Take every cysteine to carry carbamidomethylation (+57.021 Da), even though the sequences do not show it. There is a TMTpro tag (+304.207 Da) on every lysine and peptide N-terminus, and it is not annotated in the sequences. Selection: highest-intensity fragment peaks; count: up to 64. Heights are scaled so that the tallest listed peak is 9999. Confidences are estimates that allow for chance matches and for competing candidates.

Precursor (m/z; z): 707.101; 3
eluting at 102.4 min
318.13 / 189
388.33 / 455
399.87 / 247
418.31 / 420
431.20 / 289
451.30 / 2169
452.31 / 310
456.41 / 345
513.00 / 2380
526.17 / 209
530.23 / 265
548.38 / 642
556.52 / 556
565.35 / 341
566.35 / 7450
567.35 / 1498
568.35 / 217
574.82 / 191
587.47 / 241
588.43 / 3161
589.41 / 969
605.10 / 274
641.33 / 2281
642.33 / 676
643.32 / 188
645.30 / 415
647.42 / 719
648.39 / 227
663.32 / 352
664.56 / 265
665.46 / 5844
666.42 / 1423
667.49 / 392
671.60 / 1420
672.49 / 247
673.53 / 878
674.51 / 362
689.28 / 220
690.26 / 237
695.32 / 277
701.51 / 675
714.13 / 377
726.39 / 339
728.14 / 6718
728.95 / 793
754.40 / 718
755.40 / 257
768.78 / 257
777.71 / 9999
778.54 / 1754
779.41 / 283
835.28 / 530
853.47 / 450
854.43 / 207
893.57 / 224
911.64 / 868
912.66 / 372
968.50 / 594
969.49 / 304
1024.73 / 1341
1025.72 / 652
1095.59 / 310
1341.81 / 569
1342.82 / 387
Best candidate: LGLIPLISDDIVDK
Estimated confidence: 0.99
Modified residues: only the fixed ones; Calculated monoisotopic mass: 2118.2797 Da; Bond coverage: 11 of 13; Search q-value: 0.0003; Taxon: Homo sapiens; Order taken from the database: G2-L3, P5-L6
Peak assignments: b_1 418.31, y_1 451.30, y_1 isotope 452.31, b_7++ 513.00, b_8++ 556.52, y_2 566.35, y_2 isotope 567.35, b_3 588.43, b_3 isotope 589.41, y_3-H2O 647.42, y_3 665.46, y_3 isotope 666.42, b_10++ 671.60, a_4 673.53, b_4 701.51, b_11++ 728.14, b_12++ 777.71, y_4 778.54, y_4 isotope 779.41, y_5 893.57, b_6 911.64, b_6 isotope 912.66, b_7 1024.73, b_7 isotope 1025.72, y_7 1095.59, b_10 1341.81, b_10 isotope 1342.82

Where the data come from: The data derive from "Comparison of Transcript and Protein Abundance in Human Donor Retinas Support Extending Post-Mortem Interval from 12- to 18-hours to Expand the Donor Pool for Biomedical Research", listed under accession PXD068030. Species of origin: Homo sapiens. Conditions of this sample: material: retina (macular punch inferior to fovea); mixed in multiplex: post-mortem interval 12 h and 18 h, 7 donors; fraction: high pH fraction 32% acetonitrile. Enzymatic digestion was performed using trypsin. Precursors were fragmented using CID; instrument: Orbitrap Eclipse. MS2 resolution: low (0.5 m/z tolerance).